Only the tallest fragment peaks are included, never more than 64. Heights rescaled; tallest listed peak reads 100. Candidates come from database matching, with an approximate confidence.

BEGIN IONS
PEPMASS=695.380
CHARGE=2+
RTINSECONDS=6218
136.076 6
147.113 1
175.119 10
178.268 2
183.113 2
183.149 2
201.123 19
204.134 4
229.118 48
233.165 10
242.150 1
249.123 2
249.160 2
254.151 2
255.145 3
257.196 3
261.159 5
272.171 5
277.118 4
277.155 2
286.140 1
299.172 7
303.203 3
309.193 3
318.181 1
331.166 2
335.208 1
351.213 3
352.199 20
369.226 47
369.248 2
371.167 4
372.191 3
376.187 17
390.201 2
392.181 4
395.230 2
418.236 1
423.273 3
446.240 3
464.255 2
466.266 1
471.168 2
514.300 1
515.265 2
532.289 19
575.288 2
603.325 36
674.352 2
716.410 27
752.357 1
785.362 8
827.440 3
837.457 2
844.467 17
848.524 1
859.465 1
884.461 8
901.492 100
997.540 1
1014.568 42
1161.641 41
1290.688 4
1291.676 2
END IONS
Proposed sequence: VEFLGQIAYPPR [confident]
Elemental formula: C66H100N16O17 | Theoretical neutral mass: 1388.7452 Da | Explained intensity: 88% | Cleavages seen: 11 of 11 | Source protein: Cytosol aminopeptidase (g.22071, A0A1B6F9Z0) | Position in protein: 529-540 | Order not fixed by the main ion series: none
Ions assigned:
136.076  imm Y
175.119  y1
201.123  a2
229.118  b2
233.165  FL-CO internal
242.150  QI internal
249.123  EF-CO internal
255.145  y2-NH3
261.159  FL internal
272.171  y2
277.118  EF internal
299.172  LGQ internal
318.181  FLG internal
351.213  y3-H2O
352.199  y3-NH3
369.226  y3
372.191  EFL-H2O internal
376.187  b3
390.201  EFL internal
446.240  FLGQ internal
515.265  y4-NH3
532.289  y4
603.325  y5
674.352  b6
716.410  y6
827.440  y7-NH3
844.467  y7
884.461  y8-NH3
901.492  y8
997.540  y9-NH3
1014.568  y9
1161.641  y10
1290.688  y11

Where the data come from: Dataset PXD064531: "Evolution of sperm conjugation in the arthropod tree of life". Sample conditions: organism: Cuerna striata; material: spermatostyles (pooled from several males); extract: SDS-PAGE gel slice, in-gel tryptic digest; fraction: gel slice 2. Protein digestion was performed with trypsin. For these measurements the instrument was Orbitrap Fusion Lumos.